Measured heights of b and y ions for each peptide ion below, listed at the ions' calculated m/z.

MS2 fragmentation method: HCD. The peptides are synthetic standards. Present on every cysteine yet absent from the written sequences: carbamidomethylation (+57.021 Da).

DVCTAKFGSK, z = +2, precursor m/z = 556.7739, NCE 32
147.113/8 [y1]
215.103/28 [b2]
234.145/5 [y2]
291.166/9 [y3]
369.711/2 [y7^2]
375.133/11 [b3]
438.235/23 [y4]
449.726/100 [y8^2]
476.181/2 [b4]
499.260/15 [y9^2]
547.218/2 [b5]
566.330/15 [y5]
637.367/26 [y6]
738.414/43 [y7]
822.381/2 [b7]
879.403/1 [b8]
898.445/57 [y8]

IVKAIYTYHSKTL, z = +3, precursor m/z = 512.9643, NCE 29
132.102/9 [y1]
213.160/25 [b2]
233.150/12 [y2]
293.171/11 [y5^2]
341.255/2 [b3]
361.245/5 [y3]
374.703/4 [y6^2]
412.292/7 [b4]
425.227/2 [y7^2]
448.277/13 [y4]
506.759/12 [y8^2]
525.376/3 [b5]
545.308/3 [b9^2]
563.301/10 [y9^2]
585.336/15 [y5]
588.824/4 [b10^2]
598.819/30 [y10^2]
652.872/6 [b11^2]
662.867/100 [y11^2]
688.439/3 [b6]
703.396/8 [b12^2]
712.401/28 [y12^2]
748.399/6 [y6]
789.487/3 [b7]
849.446/10 [y7]
952.550/2 [b8]
1012.510/13 [y8]
1125.594/5 [y9]
1196.631/6 [y10]

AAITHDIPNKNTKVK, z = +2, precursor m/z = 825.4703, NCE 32
147.113/7 [y1]
246.181/8 [y2]
256.166/11 [b3]
357.213/9 [b4]
374.276/7 [y3]
494.272/17 [b5]
589.367/7 [y5]
609.299/73 [b6]
647.367/32 [y11^2]
697.891/34 [y12^2]
702.883/32 [b13^2]
722.383/59 [b7]
752.418/49 [b14^2]
754.433/20 [y13^2]
928.557/100 [y8]
933.479/6 [b9]
1041.641/31 [y9]
1156.668/38 [y10]
1293.727/21 [y11]
1394.775/11 [y12]
1404.759/5 [b13]

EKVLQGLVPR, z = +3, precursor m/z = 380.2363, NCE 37
136.589/4 [y2^2]
175.119/67 [y1]
186.124/3 [y3^2]
258.145/10 [b2]
272.172/100 [y2]
357.213/14 [b3]
371.240/47 [y3]
470.297/2 [b4]
484.324/14 [y4]
541.346/48 [y5]
655.377/2 [b6]
669.404/3 [y6]

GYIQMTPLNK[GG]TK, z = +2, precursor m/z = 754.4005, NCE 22
147.113/5 [y1]
221.092/9 [b2]
248.160/5 [y2]
334.176/17 [b3]
462.235/13 [b4]
490.298/2 [y3]
587.816/20 [y9^2]
593.275/18 [b5]
604.341/6 [y4]
644.358/32 [y10^2]
694.323/27 [b6]
814.478/100 [y6]
915.526/65 [y7]
1046.566/49 [y8]
1174.625/28 [y9]
1260.641/3 [b10]

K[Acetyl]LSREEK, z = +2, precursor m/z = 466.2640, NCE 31
147.113/51 [y1]
276.155/21 [y2]
284.197/6 [b2]
648.331/100 [y5]
656.373/46 [b5]
761.415/53 [y6]
785.415/49 [b6]

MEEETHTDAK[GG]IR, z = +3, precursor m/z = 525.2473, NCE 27
175.119/3 [y1]
261.090/21 [b2]
288.203/2 [y2]
379.145/1 [b6^2]
390.133/2 [b3]
477.759/8 [y7^2]
528.283/14 [y8^2]
530.341/2 [y3]
592.805/11 [y9^2]
601.378/5 [y4]
657.326/86 [y10^2]
716.405/10 [y5]
721.847/100 [y11^2]
817.453/16 [y6]
954.512/3 [y7]
1055.559/1 [y8]

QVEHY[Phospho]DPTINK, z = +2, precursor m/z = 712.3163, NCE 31
147.113/29 [y1]
228.134/10 [b2]
261.156/92 [y2]
374.240/22 [y3]
534.232/26 [y8^2]
572.340/100 [y5]
598.753/9 [y9^2]
648.287/8 [y10^2]
687.367/4 [y6]
737.265/3 [b5]
852.292/16 [b6]
930.397/22 [y7]
1050.393/4 [b8]
1067.456/14 [y8]
1163.477/10 [b9]
1196.498/10 [y9]

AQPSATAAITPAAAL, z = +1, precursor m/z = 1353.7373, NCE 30
200.103/32 [b2]
297.156/9 [b3]
384.188/21 [b4]
442.266/100 [y5]
455.225/12 [b5]
543.314/50 [y6]
556.273/39 [b6]
627.310/65 [b7]
698.347/88 [b8]
811.431/38 [b9]
912.479/38 [b10]